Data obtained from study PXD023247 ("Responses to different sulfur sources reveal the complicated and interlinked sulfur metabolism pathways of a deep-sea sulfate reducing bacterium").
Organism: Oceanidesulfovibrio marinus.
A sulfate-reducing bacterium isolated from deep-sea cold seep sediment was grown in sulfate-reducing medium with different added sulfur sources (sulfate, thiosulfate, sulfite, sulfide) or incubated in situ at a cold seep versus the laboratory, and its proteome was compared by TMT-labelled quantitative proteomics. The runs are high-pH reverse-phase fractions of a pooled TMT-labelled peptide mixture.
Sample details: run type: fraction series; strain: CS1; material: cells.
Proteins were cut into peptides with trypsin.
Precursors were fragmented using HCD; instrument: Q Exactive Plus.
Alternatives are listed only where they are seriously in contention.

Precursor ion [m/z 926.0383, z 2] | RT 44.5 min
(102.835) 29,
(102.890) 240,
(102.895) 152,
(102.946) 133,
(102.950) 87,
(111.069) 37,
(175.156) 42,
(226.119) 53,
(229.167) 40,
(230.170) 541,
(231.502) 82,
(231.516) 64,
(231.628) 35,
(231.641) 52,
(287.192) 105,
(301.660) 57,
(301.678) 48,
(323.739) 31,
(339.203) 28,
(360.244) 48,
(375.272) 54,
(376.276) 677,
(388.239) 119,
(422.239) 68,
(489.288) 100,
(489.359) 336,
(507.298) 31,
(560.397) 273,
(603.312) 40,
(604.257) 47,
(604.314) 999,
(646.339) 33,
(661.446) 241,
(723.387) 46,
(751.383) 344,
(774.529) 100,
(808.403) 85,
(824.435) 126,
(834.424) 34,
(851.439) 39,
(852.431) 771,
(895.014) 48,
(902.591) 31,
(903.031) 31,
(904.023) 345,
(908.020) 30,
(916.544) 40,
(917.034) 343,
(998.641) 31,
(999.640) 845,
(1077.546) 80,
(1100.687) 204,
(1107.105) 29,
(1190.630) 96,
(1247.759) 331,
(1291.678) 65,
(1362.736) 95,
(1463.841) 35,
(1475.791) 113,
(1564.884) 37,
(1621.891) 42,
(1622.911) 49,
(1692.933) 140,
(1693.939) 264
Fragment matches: 376.276 is y1; 489.359 is y2; 560.397 is y3; 661.446 is y4; 774.529 is y5; 902.591 is y6; 999.640 is y7; 1100.687 is y8; 1247.759 is y9; 1463.841 is y11; 1564.884 is y12; 287.192 is b1; 388.239 is b2; 489.288 is b3; 604.314 is b4; 751.383 is b5; 852.431 is b6; 1077.546 is b8; 1190.630 is b9; 1291.678 is b10; 1475.791 is b12; 834.424 is b6-H2O; 360.244 is a2; 723.387 is a5; 824.435 is a6; 917.034 is precursor-H2O++; 226.119 is int. PQ; 339.203 is int. PQL; 230.170 is tag ion
Leading candidate: (tmt)-GTTDFTPQLTALK(tmt) - very strong, 99%
Formula: C78[13C]8H141N17[15N]2O25
Monoisotopic mass: 1850.0555 Da
Mass error: +3.5 ppm
Measured neutral mass: 1850.062 Da
Order not fixed by the main ion series: none